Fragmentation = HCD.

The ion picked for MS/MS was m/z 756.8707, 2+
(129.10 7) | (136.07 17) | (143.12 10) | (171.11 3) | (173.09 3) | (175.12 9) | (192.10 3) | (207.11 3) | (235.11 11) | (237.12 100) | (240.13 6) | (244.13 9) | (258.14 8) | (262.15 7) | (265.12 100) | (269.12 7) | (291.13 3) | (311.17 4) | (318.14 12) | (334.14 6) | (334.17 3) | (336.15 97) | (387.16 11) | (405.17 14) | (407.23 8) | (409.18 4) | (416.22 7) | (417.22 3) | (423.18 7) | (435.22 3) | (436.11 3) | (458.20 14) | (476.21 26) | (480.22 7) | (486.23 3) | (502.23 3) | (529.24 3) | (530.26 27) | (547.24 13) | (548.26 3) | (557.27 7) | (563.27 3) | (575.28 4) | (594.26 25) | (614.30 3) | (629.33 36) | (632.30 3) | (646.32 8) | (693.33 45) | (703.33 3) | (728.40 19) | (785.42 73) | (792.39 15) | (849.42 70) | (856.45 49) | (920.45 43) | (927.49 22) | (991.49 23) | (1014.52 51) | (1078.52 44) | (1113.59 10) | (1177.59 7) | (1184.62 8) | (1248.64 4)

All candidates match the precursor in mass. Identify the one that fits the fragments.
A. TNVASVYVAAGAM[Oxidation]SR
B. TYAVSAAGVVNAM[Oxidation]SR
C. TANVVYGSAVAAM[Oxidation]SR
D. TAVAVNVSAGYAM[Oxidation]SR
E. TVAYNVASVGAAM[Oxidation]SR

B
b and y ions matched in the spectrum: 4 for A, 15 for B, 6 for C, 5 for D and 6 for E.

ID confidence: 99%
Peak labels:
imm. Y	136.07
internal-AV-CO	143.12
internal-AV	171.11
y1+	175.12
internal-YA-CO	207.11
internal-YA	235.11
a2+	237.12
internal-AVS-H2O	240.13
internal-AVS	258.14
y2+	262.15
b2+	265.12
b3-H2O+	318.14
internal-YAV	334.17
b3+	336.15
a4+	407.23
y3+	409.18
y4-CH4SO+	416.22
b4+	435.22
y4+	480.22
y5-CH4SO+	530.26
b6-H2O+	575.28
y5+	594.26
y6-CH4SO+	629.33
b7-H2O+	646.32
y6+	693.33
b8-H2O+	703.33
y7-CH4SO+	728.40
y8-CH4SO+	785.42
y7+	792.39
y8+	849.42
y9-CH4SO+	856.45
y9+	920.45
y10-CH4SO+	927.49
y10+	991.49
y11-CH4SO+	1014.52
y11+	1078.52
y12-CH4SO+	1113.59
y12+	1177.59
y13-CH4SO+	1184.62